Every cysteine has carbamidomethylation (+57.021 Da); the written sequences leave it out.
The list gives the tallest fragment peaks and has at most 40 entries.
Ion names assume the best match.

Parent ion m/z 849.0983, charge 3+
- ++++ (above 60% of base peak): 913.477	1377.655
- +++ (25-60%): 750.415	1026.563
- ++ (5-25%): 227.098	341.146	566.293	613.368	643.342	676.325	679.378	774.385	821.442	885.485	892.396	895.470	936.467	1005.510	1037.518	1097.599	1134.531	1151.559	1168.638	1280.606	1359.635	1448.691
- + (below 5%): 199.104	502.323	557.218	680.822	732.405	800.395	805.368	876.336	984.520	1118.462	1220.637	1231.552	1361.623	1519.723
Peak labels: 502.323 y4; 821.442 y7 +GFD; 936.467 y8 +D; 1037.518 y9 +T; 1151.559 y10 +N; 1280.606 y11 +E; 1377.655 y12 +P; 1448.691 y13 +A; 1519.723 y14 +A; 566.293 b5; 679.378 b6 +I; 750.415 b7 +A; 913.477 b8 +Y; 1026.563 b9 +L; 1097.599 b10 +A; 1168.638 b11 +A; 1134.531 y10-NH3; 1359.635 y12-H2O; 680.822 y12-NH3++; 732.405 b7-H2O; 895.470 b8-H2O; 885.485 a8; 341.146 int(PEN); 557.218 int(PENTD)
What it could be:
- VHTDLIAYLAAPENTDGFDELIK	near certain, 99%
Mods: none
Elemental formula: C115H177N27O38
Calculated monoisotopic mass: 2544.2748 Da
Intensity explained: 81%
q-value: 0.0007
Source protein: RNA polymerase-associated protein RapA (rapA, A0A7H8U9C5)
Stretches of unproven order: V1-L5, G17-D19, E20-K23

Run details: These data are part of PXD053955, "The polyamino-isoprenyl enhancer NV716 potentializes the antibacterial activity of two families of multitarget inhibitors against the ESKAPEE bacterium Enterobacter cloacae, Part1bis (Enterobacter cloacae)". Derived from Enterobacter cloacae. The sample: strain: ATCC 23355; material: cell lysate; extract: streptavidin enrichment of click-labelled proteins. Proteins were proteolysed with trypsin. Source instrument: Q Exactive Plus. Fragment m/z values are singly charged equivalents where a charge could be assigned, and as recorded otherwise.